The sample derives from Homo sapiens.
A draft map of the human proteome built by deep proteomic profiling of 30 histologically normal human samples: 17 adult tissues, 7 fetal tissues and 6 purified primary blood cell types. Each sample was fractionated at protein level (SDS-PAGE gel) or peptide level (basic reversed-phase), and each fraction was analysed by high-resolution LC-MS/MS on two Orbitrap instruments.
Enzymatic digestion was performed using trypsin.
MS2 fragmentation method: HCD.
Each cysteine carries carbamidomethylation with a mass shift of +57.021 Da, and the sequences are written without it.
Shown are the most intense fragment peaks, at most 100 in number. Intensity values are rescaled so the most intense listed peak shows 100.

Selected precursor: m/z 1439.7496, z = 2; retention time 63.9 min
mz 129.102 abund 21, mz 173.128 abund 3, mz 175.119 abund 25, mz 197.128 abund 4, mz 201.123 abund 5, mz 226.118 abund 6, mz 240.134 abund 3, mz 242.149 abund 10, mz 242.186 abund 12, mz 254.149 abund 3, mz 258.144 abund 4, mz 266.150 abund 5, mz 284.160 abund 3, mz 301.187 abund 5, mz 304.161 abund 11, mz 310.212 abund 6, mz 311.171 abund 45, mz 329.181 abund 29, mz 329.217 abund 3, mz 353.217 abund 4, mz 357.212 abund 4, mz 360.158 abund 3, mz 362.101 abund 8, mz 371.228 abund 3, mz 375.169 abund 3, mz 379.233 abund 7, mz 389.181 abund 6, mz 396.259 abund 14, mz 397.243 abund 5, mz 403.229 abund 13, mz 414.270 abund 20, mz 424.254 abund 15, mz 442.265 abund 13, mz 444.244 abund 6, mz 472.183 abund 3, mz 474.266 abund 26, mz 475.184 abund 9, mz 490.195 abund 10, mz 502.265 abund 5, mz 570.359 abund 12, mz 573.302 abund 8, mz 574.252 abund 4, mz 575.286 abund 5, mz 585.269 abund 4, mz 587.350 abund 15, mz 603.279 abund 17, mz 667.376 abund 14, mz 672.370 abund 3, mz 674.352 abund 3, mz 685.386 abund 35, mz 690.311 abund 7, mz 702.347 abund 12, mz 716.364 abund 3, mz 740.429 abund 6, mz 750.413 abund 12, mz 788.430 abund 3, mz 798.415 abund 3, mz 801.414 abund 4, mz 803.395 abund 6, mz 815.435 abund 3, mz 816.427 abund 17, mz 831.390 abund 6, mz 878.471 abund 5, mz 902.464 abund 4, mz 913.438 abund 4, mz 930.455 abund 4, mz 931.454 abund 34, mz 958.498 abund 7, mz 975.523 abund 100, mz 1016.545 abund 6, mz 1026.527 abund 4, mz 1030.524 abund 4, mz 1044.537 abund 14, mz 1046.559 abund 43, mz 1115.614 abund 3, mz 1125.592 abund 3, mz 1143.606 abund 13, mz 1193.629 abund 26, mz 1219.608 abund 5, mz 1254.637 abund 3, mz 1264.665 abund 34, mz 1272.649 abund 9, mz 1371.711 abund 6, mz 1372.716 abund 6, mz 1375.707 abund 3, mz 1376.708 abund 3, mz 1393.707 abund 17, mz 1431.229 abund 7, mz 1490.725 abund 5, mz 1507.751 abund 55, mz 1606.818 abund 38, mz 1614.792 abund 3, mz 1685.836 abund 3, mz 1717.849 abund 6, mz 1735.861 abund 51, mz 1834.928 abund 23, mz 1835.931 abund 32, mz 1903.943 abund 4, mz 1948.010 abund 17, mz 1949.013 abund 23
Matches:
1) AGLSLKDMDLVEVNEAFAPQYLAVER, fairly confident, 90%
Modifications: none; Mass error: +9.2 ppm; Backbone bonds with an ion: 24 of 25; Protein: 3-ketoacyl-CoA thiolase, mitochondrial (ACAA2, P42765); Location: 307-332; Species: Homo sapiens; Precursor neutral mass: 2877.485 Da; Order taken from the database: A1-G2
Explained peaks: int(LS-28) 173.128; y1 175.119; int(LS) 201.123; int(PQ) 226.118; int(GLS-18) 240.134; b3 242.149; int(LK) 242.186; int(GLS) 258.144; a4 301.187; y2 304.161; b4-18 311.171; b4 329.181; int(SLK) 329.217; int(LKD) 357.212; int(MDL) 360.158; int(DMD) 362.101; int(GLSL) 371.228; int(KDM) 375.169; int(PQY) 389.181; y3 403.229; a5 414.270; b5-18 424.254; b5 442.265; int(SLKD) 444.244; y4 474.266; int(DMDL) 475.184; int(KDMD) 490.195; int(PQYL) 502.265; b6 570.359; int(PQYLA) 573.302; y5 587.350; b7-18 667.376; int(PQYLAV) 672.370; b7 685.386; y6 750.413; a8 788.430; b8-18 798.415; b8 816.427; y7 878.471; b9-18 913.438; b9 931.454; y8-17 958.498; y8 975.523; a10 1016.545; b10-18 1026.527; b10 1044.537; y9 1046.559; a11 1115.614; b11-18 1125.592; b11 1143.606; y10 1193.629; b12-18 1254.637; y11 1264.665; b12 1272.649; b13 1371.711; b13 isotope 1372.716; y24^2+ 1375.707; y12 1393.707; precursor-17^2+ 1431.229; y13-17 1490.725; y13 1507.751; y14 1606.818; b15 1614.792; b16 1685.836; y15-18 1717.849; y15 1735.861; y16 1834.928; y16 isotope 1835.931; b18 1903.943; y17 1948.010; y17 isotope 1949.013